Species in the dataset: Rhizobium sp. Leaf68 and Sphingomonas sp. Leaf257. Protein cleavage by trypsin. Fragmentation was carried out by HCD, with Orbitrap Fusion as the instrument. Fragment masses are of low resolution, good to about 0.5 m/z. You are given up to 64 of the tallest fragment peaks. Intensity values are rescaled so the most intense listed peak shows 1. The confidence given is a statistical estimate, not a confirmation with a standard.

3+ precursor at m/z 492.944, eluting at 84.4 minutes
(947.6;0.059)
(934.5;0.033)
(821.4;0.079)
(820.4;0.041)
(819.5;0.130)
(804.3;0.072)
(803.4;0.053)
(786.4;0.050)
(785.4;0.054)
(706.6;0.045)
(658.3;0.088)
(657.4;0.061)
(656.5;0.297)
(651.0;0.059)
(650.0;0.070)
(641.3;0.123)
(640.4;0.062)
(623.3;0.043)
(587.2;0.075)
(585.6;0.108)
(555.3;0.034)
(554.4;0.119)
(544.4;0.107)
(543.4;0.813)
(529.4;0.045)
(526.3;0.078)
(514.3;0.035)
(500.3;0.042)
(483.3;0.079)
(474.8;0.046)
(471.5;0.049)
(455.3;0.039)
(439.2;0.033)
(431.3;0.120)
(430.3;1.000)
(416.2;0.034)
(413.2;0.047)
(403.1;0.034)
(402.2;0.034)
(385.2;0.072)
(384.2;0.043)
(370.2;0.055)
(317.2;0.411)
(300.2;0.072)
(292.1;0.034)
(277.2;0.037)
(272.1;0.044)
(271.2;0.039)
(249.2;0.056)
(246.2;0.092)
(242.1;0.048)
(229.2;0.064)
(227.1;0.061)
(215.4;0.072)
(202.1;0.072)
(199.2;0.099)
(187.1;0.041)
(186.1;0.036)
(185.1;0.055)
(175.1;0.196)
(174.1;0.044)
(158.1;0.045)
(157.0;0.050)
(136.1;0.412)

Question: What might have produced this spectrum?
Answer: NSSLQGAYLILAAR
Certainty: confident

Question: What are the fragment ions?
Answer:
175.1: y1
246.2: y2
317.2: y3
430.3: y4
543.4: y5
656.5: y6
819.5: y7
947.6: y9
202.1: b2
402.2: b4
587.2: b6
658.3: b7
821.4: b8
934.5: b9
229.2: y2-NH3
300.2: y3-NH3
413.2: y4-NH3
526.3: y5-NH3
185.1: b2-NH3
384.2: b4-H2O
385.2: b4-NH3
641.3: b7-NH3
803.4: b8-H2O
174.1: a2
136.1: imm(Y)
431.3: y4+i
544.4: y5+i
657.4: y6+i
820.4: y7+i